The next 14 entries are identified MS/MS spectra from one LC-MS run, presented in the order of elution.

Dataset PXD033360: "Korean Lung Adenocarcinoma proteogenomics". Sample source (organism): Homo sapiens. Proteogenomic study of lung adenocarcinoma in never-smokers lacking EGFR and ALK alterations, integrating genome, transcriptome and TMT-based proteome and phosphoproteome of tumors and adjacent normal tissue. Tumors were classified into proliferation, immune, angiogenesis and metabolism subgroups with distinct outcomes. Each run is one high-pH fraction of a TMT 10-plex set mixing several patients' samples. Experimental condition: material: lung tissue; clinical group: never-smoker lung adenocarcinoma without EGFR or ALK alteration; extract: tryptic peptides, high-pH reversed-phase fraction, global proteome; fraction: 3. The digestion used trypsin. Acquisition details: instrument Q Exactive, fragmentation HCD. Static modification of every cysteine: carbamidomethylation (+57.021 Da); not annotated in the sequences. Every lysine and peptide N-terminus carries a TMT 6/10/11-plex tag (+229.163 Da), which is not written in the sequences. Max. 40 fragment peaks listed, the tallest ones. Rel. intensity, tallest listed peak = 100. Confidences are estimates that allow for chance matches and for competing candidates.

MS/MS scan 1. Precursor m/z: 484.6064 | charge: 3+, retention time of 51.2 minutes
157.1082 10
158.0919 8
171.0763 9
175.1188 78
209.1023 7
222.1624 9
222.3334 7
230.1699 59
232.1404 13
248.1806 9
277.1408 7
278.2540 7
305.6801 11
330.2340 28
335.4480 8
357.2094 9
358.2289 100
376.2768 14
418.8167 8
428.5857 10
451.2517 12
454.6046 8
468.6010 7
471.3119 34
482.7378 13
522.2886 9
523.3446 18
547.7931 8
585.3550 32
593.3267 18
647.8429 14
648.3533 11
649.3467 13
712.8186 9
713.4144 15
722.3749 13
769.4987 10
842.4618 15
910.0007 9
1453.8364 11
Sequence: QINQEAAHRR, 99%
Matched peaks: 175.1188 y1 +R; 305.6801 y5++; 547.7931 y9++; 358.2289 b1 +Q; 471.3119 b2 +I; 585.3550 b3 +N; 713.4144 b4 +Q; 842.4618 b5 +E; 157.1082 y1-H2O; 158.0919 y1-NH3; 451.2517 y3-NH3; 522.2886 y4-NH3; 593.3267 y5-NH3; 722.3749 y6-NH3; 482.7378 y8-NH3++; 330.2340 a1; 209.1023 int(AH); 230.1699 whole tag

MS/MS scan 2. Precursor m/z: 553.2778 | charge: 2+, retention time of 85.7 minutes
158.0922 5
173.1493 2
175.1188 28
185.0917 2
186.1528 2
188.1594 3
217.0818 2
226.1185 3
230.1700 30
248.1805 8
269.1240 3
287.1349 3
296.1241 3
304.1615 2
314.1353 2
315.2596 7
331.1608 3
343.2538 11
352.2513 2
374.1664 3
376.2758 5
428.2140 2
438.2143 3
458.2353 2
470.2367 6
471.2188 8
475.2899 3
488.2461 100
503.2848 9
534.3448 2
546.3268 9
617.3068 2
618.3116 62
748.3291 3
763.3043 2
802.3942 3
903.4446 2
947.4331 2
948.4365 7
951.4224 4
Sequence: LCDPSER, 98%
Matched peaks: 175.1188 y1 +R; 304.1615 y2 +E; 488.2461 y4 +PS; 763.3043 y6 +CD; 343.2538 b1 +L; 503.2848 b2 +C; 618.3116 b3 +D; 802.3942 b5 +PS; 158.0922 y1-NH3; 287.1349 y2-NH3; 374.1664 y3-NH3; 470.2367 y4-H2O; 471.2188 y4-NH3; 315.2596 a1; 475.2899 a2; 185.0917 int(PS); 217.0818 int(SE); 296.1241 int(PSE-H2O); 314.1353 int(PSE); 230.1700 whole tag

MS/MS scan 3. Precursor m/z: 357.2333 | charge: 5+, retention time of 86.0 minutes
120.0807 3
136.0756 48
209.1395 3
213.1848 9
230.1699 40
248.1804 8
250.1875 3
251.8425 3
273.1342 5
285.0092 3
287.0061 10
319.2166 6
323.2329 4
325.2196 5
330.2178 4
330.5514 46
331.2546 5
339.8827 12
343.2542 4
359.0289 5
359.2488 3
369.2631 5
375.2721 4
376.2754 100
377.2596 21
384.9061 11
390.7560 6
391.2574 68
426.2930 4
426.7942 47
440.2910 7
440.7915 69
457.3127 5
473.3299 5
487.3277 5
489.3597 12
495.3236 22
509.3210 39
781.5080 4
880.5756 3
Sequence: KGHVHYLIK, 98%
Matched peaks: 376.2754 y1 +K; 489.3597 y2 +I; 781.5080 b3 +KGH; 391.2574 b3++; 880.5756 b4 +V; 440.7915 b4++; 509.3210 b5++ +H; 339.8827 b5+++; 359.2488 y1-NH3; 136.0756 immonium Y; 230.1699 whole tag

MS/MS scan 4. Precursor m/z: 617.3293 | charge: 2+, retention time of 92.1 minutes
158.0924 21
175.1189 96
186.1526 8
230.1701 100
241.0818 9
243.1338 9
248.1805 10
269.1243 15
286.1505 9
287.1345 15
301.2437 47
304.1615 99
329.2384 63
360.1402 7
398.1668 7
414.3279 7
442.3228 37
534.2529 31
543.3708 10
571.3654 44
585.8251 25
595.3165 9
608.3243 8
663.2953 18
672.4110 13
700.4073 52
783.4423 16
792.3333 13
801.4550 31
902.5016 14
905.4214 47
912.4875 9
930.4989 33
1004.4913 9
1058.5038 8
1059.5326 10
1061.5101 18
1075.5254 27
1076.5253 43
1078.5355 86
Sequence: VIEETEER, 99%
Matched peaks: 175.1189 y1 +R; 304.1615 y2 +E; 534.2529 y4 +TE; 663.2953 y5 +E; 792.3333 y6 +E; 905.4214 y7 +I; 329.2384 b1 +V; 442.3228 b2 +I; 571.3654 b3 +E; 700.4073 b4 +E; 801.4550 b5 +T; 930.4989 b6 +E; 1059.5326 b7 +E; 158.0924 y1-NH3; 286.1505 y2-H2O; 287.1345 y2-NH3; 783.4423 b5-H2O; 912.4875 b6-H2O; 301.2437 a1; 414.3279 a2; 543.3708 a3; 672.4110 a4; 902.5016 a6; 608.3243 precursor-H2O++; 243.1338 int(IE); 360.1402 int(EET); 230.1701 whole tag

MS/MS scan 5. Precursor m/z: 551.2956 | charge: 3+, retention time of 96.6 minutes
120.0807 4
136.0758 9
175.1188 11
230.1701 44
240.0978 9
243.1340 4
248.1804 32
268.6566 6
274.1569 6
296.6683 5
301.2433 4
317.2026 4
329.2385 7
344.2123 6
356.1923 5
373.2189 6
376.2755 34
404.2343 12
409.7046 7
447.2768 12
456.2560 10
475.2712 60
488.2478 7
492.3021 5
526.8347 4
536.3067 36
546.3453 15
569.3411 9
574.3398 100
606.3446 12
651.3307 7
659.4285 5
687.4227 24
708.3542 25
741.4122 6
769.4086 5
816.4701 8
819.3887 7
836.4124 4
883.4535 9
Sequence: SSAVIEQGDCK, 99%
Matched peaks: 376.2755 y1 +K; 536.3067 y2 +C; 268.6566 y2++; 651.3307 y3 +D; 708.3542 y4 +G; 836.4124 y5 +Q; 317.2026 b1 +S; 404.2343 b2 +S; 475.2712 b3 +A; 574.3398 b4 +V; 687.4227 b5 +I; 816.4701 b6 +E; 819.3887 y5-NH3; 409.7046 y5-H2O++; 447.2768 a3; 546.3453 a4; 659.4285 a5; 243.1340 int(IE); 230.1701 whole tag

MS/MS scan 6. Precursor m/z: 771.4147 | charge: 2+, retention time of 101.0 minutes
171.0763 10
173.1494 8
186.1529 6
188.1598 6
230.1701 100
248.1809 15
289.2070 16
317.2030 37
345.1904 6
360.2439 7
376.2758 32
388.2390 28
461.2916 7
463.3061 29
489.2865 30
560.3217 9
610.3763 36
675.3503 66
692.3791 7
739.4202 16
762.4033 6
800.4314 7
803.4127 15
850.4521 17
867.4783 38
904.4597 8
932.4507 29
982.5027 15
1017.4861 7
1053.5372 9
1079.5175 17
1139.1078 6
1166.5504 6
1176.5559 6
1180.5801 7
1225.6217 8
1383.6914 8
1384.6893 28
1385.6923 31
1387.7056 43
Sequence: SATADQEFSK, 99%
Matched peaks: 376.2758 y1 +K; 463.3061 y2 +S; 610.3763 y3 +F; 739.4202 y4 +E; 867.4783 y5 +Q; 982.5027 y6 +D; 1053.5372 y7 +A; 1225.6217 y9 +AT; 317.2030 b1 +S; 388.2390 b2 +A; 489.2865 b3 +T; 560.3217 b4 +A; 675.3503 b5 +D; 803.4127 b6 +Q; 932.4507 b7 +E; 1079.5175 b8 +F; 1166.5504 b9 +S; 850.4521 y5-NH3; 289.2070 a1; 360.2439 a2; 461.2916 a3; 904.4597 a7; 762.4033 precursor-H2O++; 230.1701 whole tag

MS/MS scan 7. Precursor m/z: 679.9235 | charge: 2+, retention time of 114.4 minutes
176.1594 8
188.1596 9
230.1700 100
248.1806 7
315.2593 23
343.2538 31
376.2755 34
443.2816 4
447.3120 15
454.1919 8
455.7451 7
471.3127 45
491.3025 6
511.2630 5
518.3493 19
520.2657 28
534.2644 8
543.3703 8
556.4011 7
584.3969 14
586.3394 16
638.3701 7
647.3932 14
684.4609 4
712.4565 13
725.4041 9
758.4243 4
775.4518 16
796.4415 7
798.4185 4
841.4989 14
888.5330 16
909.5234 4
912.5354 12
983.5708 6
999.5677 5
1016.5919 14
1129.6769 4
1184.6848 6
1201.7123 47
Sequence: IQIQEAAK, 99%
Matched peaks: 376.2755 y1 +K; 447.3120 y2 +A; 518.3493 y3 +A; 647.3932 y4 +E; 775.4518 y5 +Q; 888.5330 y6 +I; 1016.5919 y7 +Q; 343.2538 b1 +I; 471.3127 b2 +Q; 584.3969 b3 +I; 712.4565 b4 +Q; 841.4989 b5 +E; 912.5354 b6 +A; 983.5708 b7 +A; 758.4243 y5-NH3; 999.5677 y7-NH3; 315.2593 a1; 556.4011 a3; 684.4609 a4; 230.1700 whole tag

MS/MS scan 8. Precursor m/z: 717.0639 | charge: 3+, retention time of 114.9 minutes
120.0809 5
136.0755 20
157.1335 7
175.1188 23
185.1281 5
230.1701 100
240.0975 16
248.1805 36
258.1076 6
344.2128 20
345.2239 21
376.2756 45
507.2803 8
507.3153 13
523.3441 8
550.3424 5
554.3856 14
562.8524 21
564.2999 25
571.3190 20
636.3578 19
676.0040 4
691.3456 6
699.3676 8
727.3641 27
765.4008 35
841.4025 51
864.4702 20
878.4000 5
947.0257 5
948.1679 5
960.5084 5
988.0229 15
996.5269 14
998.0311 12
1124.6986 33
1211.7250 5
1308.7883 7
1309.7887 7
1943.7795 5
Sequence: NYGYNPSPVKPEGLR, 99%
Matched peaks: 175.1188 y1 +R; 345.2239 y3 +GL; 571.3190 y5 +PE; 1124.6986 y8 +PVK; 562.8524 y8++; 1211.7250 y9 +S; 1308.7883 y10 +P; 344.2128 b1 +N; 507.2803 b2 +Y; 564.2999 b3 +G; 727.3641 b4 +Y; 841.4025 b5 +N; 699.3676 a4; 554.3856 int(PVK); 136.0755 immonium Y; 230.1701 whole tag; 1309.7887 y10 M+1

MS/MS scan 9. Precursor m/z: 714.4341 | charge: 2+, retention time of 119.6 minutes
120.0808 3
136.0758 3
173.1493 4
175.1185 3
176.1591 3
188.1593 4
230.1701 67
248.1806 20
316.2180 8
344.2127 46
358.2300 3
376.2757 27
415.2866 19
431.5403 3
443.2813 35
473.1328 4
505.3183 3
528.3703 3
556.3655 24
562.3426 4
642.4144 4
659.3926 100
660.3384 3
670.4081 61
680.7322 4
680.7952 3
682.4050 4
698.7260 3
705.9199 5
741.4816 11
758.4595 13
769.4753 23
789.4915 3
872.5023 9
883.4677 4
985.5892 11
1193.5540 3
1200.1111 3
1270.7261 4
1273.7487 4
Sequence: NVINVPGEK, 99%
Matched peaks: 376.2757 y1 +K; 505.3183 y2 +E; 562.3426 y3 +G; 659.3926 y4 +P; 758.4595 y5 +V; 872.5023 y6 +N; 985.5892 y7 +I; 344.2127 b1 +N; 443.2813 b2 +V; 556.3655 b3 +I; 670.4081 b4 +N; 769.4753 b5 +V; 316.2180 a1; 415.2866 a2; 528.3703 a3; 642.4144 a4; 741.4816 a5; 705.9199 precursor-NH3++; 230.1701 whole tag

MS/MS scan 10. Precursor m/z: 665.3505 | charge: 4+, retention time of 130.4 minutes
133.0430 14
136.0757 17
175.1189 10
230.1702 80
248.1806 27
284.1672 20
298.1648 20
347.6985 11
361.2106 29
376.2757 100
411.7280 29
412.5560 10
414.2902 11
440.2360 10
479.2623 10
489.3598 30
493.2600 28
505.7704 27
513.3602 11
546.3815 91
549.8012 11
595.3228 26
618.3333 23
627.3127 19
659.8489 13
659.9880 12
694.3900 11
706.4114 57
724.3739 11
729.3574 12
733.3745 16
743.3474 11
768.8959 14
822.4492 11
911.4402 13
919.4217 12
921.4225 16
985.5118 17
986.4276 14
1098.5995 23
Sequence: MPHVQYIHTEASESLCGLK, 99%
Matched peaks: 376.2757 y1 +K; 489.3598 y2 +L; 546.3815 y3 +G; 706.4114 y4 +C; 361.2106 b1 +M; 595.3228 b3 +PH; 298.1648 b3++; 694.3900 b4 +V; 347.6985 b4++; 822.4492 b5 +Q; 411.7280 b5++; 985.5118 b6 +Y; 493.2600 b6++; 1098.5995 b7 +I; 549.8012 b7++; 618.3333 b8++ +H; 412.5560 b8+++; 733.3745 b10++ +TE; 768.8959 b11++ +A; 659.8489 b9-H2O++; 724.3739 b10-H2O++; 911.4402 b14-H2O++; 133.0430 immonium C(cam); 136.0757 immonium Y; 230.1702 whole tag

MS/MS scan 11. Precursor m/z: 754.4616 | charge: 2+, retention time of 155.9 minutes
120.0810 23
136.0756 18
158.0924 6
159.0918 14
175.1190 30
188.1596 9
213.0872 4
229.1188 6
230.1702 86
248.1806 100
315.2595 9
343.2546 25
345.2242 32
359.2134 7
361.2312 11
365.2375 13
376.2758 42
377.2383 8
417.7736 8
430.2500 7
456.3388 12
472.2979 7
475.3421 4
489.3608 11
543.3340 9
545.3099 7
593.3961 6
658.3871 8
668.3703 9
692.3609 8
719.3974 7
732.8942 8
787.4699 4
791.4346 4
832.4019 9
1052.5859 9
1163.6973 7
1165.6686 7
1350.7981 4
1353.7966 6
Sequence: LIHQLLTDIGR, 99%
Matched peaks: 175.1190 y1 +R; 345.2242 y3 +IG; 787.4699 y7; 1052.5859 y9 +HQ; 1165.6686 y10 +I; 343.2546 b1 +L; 456.3388 b2 +I; 593.3961 b3 +H; 417.7736 b5++ +QL; 1163.6973 b8 +LTD; 158.0924 y1-NH3; 315.2595 a1; 230.1702 whole tag

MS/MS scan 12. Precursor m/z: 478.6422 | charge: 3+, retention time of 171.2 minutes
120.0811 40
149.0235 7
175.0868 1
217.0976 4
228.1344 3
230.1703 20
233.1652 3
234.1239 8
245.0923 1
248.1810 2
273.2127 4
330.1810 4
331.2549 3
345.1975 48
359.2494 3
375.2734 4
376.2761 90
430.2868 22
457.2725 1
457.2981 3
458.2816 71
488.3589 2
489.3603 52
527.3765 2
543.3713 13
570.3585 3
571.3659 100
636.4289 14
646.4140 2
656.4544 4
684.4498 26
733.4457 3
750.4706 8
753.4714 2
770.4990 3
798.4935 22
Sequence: DILINFLK, 99%
Matched peaks: 376.2761 y1 +K; 489.3603 y2 +L; 636.4289 y3 +F; 750.4706 y4 +N; 345.1975 b1 +D; 458.2816 b2 +I; 571.3659 b3 +L; 684.4498 b4 +I; 798.4935 b5 +N; 359.2494 y1-NH3; 733.4457 y4-NH3; 430.2868 a2; 543.3713 a3; 656.4544 a4; 770.4990 a5; 228.1344 int(IN); 120.0811 immonium F; 230.1703 whole tag

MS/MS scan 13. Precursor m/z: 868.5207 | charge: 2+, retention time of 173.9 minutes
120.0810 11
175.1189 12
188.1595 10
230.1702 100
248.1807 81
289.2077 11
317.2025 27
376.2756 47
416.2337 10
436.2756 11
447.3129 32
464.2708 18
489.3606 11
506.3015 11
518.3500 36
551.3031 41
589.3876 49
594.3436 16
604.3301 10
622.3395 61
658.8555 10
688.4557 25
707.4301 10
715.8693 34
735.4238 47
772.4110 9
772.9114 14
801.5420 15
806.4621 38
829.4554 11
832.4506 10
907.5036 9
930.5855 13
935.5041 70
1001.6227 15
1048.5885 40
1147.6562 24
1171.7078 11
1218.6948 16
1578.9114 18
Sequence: SFSALAELVAAAK, 99%
Matched peaks: 376.2756 y1 +K; 447.3129 y2 +A; 518.3500 y3 +A; 589.3876 y4 +A; 688.4557 y5 +V; 801.5420 y6 +L; 930.5855 y7 +E; 1001.6227 y8 +A; 317.2025 b1 +S; 464.2708 b2 +F; 551.3031 b3 +S; 622.3395 b4 +A; 735.4238 b5 +L; 806.4621 b6 +A; 935.5041 b7 +E; 1048.5885 b8 +L; 1147.6562 b9 +V; 1218.6948 b10 +A; 604.3301 b4-H2O; 289.2077 a1; 436.2756 a2; 594.3436 a4; 707.4301 a5; 907.5036 a7; 120.0810 immonium F; 230.1702 whole tag

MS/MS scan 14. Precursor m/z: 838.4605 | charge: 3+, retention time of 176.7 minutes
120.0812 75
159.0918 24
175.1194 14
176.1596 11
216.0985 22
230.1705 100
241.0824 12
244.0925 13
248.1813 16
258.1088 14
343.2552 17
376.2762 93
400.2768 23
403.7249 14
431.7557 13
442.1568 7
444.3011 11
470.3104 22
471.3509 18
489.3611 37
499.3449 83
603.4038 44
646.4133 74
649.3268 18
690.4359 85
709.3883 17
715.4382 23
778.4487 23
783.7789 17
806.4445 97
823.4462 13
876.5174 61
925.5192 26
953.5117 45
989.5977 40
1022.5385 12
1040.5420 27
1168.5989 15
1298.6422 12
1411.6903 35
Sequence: LGVFCFSQENIIWSNLK, 99%
Matched peaks: 376.2762 y1 +K; 489.3611 y2 +L; 603.4038 y3 +N; 690.4359 y4 +S; 876.5174 y5 +W; 989.5977 y6 +I; 343.2552 b1 +L; 400.2768 b2 +G; 499.3449 b3 +V; 646.4133 b4 +F; 806.4445 b5 +C; 953.5117 b6 +F; 1040.5420 b7 +S; 1168.5989 b8 +Q; 1411.6903 b10 +EN; 1022.5385 b7-H2O; 471.3509 a3; 778.4487 a5; 925.5192 a6; 216.0985 int(SQ); 244.0925 int(EN); 258.1088 int(QE); 120.0812 immonium F; 159.0918 immonium W; 230.1705 whole tag